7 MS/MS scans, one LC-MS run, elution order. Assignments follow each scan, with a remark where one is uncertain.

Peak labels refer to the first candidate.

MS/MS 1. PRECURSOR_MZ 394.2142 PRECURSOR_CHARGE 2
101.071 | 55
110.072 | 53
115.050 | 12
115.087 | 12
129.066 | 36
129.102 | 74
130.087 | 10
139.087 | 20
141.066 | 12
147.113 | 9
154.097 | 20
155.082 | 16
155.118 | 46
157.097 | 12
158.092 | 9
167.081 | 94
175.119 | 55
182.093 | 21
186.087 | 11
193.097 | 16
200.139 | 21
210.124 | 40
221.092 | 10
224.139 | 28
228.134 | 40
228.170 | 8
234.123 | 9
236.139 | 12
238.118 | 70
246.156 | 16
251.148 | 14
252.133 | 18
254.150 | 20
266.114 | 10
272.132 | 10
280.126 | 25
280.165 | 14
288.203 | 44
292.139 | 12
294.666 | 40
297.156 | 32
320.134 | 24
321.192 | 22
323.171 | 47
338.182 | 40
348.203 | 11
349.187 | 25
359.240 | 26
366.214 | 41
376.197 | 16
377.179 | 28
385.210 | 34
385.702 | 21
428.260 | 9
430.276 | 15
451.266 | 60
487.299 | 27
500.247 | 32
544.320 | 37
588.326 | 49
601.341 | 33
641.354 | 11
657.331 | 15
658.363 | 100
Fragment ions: 101.071 (a2); 129.066 (b2); 158.092 (a3); 175.119 (y1); 186.087 (b3); 246.156 (y2); 359.240 (y3); 430.276 (y4); 487.299 (y5); 544.320 (y6); 601.341 (y7); 658.363 (y8)
Proposed sequence: GAGGGGALAR as its M+1 isotope
Estimated confidence: 99%
Lower-ranked matches: n/a
PTMs: none
Molecular formula: C31H55N13O11
Calculated mass: 785.4144 Da
Intensity explained: 23%
Cleavages seen: 8 of 9

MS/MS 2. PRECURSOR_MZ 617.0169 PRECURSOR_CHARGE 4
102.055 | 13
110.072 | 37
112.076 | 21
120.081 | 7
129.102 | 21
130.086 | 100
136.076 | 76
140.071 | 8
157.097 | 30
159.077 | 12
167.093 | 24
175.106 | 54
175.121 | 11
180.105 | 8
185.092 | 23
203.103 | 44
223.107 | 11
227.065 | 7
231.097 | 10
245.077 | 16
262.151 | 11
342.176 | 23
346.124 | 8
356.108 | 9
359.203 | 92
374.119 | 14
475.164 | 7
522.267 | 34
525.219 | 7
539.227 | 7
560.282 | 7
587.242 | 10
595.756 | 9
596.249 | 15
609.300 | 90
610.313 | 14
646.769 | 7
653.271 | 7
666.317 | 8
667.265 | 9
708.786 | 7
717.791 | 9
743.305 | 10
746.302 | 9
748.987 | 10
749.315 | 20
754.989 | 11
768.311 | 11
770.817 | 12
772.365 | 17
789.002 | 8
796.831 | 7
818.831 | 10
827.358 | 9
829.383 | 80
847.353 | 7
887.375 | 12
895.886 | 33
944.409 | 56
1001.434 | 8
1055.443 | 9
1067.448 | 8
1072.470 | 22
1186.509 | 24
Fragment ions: 102.055 (immonium E); 110.072 (immonium H); 136.076 (immonium Y); 175.106 (a2); 175.121 (y1); 180.105 (y3++); 185.092 (b2-H2O); 203.103 (b2); 227.065 (ED-H2O internal); 231.097 (TE internal); 245.077 (ED internal); 262.151 (y2); 342.176 (y3-NH3); 346.124 (TED internal); 356.108 (EDE-H2O internal); 359.203 (y3); 374.119 (EDE internal); 475.164 (TEDE internal); 522.267 (y4); 609.300 (y5); 754.989 (y18+++); 770.817 (y12++); 772.365 (y6); 818.831 (b13++); 827.358 (y13++); 829.383 (y7); 847.353 (b14++); 887.375 (y14-NH3++); 895.886 (y14++); 944.409 (y8); 1001.434 (y16-NH3++); 1055.443 (y9-NH3); 1067.448 (y17++); 1072.470 (y9); 1186.509 (y10)
Proposed sequence: TTEDEVHIC[+57.0215]H[+57.0215]NQDGYSYPSR
Estimated confidence: 85%
Lower-ranked matches: something else (prob. 15%)
PTMs: carbamidomethylation on C9 and carbamidomethylation on H10
Molecular formula: C102H149N31O39S
Calculated mass: 2464.0350 Da
Intensity explained: 68%
Cleavages seen: 15 of 19

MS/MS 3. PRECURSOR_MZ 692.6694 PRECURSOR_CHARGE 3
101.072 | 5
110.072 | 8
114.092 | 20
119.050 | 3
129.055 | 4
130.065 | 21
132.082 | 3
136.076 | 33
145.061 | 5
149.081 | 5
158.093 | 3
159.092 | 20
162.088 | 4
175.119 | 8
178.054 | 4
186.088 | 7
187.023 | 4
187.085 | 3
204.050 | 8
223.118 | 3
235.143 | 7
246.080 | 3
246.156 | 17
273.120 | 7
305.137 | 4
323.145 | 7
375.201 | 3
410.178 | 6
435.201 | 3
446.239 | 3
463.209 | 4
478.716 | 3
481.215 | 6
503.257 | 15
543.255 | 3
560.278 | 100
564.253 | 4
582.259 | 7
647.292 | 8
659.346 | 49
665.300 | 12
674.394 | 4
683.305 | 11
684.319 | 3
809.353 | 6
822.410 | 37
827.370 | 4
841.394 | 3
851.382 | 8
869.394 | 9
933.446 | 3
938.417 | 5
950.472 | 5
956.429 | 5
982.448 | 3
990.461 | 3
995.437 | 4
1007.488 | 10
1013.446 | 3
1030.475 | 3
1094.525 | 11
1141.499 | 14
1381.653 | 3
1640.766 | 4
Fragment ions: 101.072 (immonium Q); 110.072 (immonium H); 114.092 (y1-H2O); 136.076 (immonium Y); 158.093 (a2); 159.092 (immonium W); 186.088 (b2); 273.120 (SGQ internal); 305.137 (b3-H2O); 323.145 (b3); 410.178 (b4); 435.201 (b8++); 463.209 (b5-H2O); 478.716 (b9++); 481.215 (b5); 564.253 (b6-H2O); 582.259 (b6); 665.300 (b7-H2O); 683.305 (b7); 841.394 (a8); 851.382 (b8-H2O); 869.394 (b8); 938.417 (b9-H2O); 956.429 (b9); 995.437 (b10-H2O); 1013.446 (b10); 1141.499 (b11)
Proposed sequence: NAHSATTWSGQYVGGAEARI
Estimated confidence: 99%
Lower-ranked matches: n/a
PTMs: none
Molecular formula: C89H134N28O30
Calculated mass: 2074.9821 Da
Intensity explained: 36%
Cleavages seen: 10 of 19

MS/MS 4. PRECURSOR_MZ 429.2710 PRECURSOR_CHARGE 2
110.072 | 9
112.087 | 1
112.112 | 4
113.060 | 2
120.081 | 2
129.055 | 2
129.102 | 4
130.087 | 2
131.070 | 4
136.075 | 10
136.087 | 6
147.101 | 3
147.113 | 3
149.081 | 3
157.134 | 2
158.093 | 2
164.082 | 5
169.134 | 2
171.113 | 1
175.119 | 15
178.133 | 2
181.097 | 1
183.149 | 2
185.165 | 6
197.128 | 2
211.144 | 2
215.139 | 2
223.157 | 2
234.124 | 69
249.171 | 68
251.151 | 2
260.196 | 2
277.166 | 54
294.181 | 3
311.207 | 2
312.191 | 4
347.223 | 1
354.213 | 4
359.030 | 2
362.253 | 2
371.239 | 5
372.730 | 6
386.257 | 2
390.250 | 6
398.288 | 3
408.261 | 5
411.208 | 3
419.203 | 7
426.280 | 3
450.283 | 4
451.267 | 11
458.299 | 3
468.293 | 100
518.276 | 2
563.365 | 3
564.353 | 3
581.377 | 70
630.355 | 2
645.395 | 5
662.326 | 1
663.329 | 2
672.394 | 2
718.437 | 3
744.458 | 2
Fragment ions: 110.072 (immonium H); 112.087 (immonium R-NH3); 112.112 (a1); 158.093 (y1-NH3); 169.134 (PV-CO internal); 175.119 (y1); 183.149 (LP-CO internal); 197.128 (PV internal); 211.144 (LP internal); 223.157 (HL-CO internal); 249.171 (a2); 251.151 (HL internal); 277.166 (b2); 294.181 (PPV internal); 354.213 (y3-NH3); 362.253 (a3); 371.239 (y3); 390.250 (b3); 450.283 (y4-H2O); 451.267 (y4-NH3); 468.293 (y4); 564.353 (y5-NH3); 581.377 (y5); 718.437 (y6)
Proposed sequence: [+26.0157]-LHLPPVR
Estimated confidence: 75%
Lower-ranked matches: something else (prob. 25%)

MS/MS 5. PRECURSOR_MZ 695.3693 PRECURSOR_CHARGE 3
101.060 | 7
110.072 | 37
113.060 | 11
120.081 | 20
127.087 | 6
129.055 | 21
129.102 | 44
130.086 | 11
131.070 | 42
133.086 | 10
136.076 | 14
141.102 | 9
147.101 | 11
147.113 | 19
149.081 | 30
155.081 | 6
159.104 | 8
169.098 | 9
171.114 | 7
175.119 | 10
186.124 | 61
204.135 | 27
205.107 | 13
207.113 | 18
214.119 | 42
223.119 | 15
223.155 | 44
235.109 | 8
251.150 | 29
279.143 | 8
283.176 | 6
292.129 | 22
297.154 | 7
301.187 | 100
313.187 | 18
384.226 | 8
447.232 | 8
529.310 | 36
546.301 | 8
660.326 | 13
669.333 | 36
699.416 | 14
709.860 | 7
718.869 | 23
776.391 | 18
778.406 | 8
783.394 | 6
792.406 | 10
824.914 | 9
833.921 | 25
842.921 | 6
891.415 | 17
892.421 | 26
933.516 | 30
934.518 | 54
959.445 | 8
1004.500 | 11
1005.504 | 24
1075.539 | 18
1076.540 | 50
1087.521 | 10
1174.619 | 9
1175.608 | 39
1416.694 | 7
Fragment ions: 110.072 (immonium H); 120.081 (immonium F); 129.102 (y1-H2O); 130.086 (y1-NH3); 147.113 (y1); 186.124 (y2-H2O); 204.135 (y2); 223.155 (a2); 251.150 (b2); 283.176 (y3-H2O); 301.187 (y3); 660.326 (b11-H2O++); 669.333 (b11++); 709.860 (b12-H2O++); 718.869 (b12++); 783.394 (b13-H2O++); 792.406 (b13++); 833.921 (b14-H2O++); 842.921 (b14++)
Proposed sequence: HIQTLRDW[+15.9949]GVDVFTVPGK
Estimated confidence: 35%
Lower-ranked matches: something else (prob. 65%)

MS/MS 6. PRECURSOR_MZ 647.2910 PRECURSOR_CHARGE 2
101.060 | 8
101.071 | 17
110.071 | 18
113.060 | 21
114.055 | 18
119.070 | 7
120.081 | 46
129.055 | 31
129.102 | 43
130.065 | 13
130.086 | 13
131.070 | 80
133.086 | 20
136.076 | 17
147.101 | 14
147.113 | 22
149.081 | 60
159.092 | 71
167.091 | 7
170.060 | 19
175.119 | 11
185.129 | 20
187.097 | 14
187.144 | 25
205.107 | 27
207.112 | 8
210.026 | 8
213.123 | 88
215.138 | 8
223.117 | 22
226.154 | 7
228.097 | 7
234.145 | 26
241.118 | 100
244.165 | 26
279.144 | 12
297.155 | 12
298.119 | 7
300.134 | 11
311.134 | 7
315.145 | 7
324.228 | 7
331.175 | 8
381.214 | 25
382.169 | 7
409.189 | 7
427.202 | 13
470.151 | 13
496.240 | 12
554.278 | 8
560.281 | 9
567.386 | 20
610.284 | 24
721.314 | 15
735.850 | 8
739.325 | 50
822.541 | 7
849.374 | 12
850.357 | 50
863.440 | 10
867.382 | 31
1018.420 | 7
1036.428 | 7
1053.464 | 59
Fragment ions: 101.071 (immonium Q); 120.081 (immonium F); 129.102 (y1-H2O); 130.086 (y1-NH3); 147.113 (y1); 159.092 (immonium W); 213.123 (a2); 234.145 (y2); 241.118 (b2); 315.145 (WQ internal); 381.214 (y3); 409.189 (b3-H2O); 427.202 (b3); 496.240 (y4); 610.284 (y5); 721.314 (y6-H2O); 739.325 (y6); 849.374 (y7-H2O); 850.357 (y7-NH3); 867.382 (y7); 1036.428 (y8-NH3); 1053.464 (y8)
Proposed sequence: [+26.0157]-VDWQENDFSK
Estimated confidence: 85%
Lower-ranked matches: something else (prob. 15%)
PTMs: an acetaldehyde adduct on the N-terminus
Calculated mass: 1292.5673 Da
Intensity explained: 53%
Cleavages seen: 8 of 9

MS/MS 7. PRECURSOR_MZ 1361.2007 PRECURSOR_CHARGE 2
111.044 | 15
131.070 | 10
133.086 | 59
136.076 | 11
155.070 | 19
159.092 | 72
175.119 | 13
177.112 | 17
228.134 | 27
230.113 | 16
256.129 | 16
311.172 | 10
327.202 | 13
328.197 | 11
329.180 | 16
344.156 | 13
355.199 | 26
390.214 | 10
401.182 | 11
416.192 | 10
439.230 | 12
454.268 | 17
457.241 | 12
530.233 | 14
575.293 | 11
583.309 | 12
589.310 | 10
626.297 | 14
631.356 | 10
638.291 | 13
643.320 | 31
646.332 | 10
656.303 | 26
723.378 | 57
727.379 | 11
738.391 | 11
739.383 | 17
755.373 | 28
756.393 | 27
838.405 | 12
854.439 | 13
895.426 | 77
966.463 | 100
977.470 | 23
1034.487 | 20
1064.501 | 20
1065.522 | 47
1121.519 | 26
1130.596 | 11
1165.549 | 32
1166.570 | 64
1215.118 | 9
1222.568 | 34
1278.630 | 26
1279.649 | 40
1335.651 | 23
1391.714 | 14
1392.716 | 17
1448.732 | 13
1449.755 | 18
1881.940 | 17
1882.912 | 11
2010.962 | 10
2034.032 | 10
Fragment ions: 136.076 (immonium Y); 230.113 (a2); 656.303 (b11-NH3++); 895.426 (y7); 966.463 (y8); 1166.570 (y10); 1278.630 (b22-H2O++); 1279.649 (y11); 1392.716 (y12)
Proposed sequence: QEAMHTFKQVQLLISAQDVENYK as its M+1 isotope
Estimated confidence: 35%
Lower-ranked matches: VVGPELPMNWWIVKERVEMHDR as its M+1 isotope (prob. 10%); something else (prob. 55%)
Another sequence also explains some of the peaks.

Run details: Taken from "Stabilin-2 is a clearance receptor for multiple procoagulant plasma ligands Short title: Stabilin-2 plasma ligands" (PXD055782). Sample origin: Homo sapiens. Experimental condition: material: cultured cells incubated with human plasma; treatment: human plasma and biotin (TurboID proximity labeling); extract: streptavidin pull-down of biotinylated proteins. The digesting enzyme was trypsin. These are HCD spectra acquired on Q Exactive.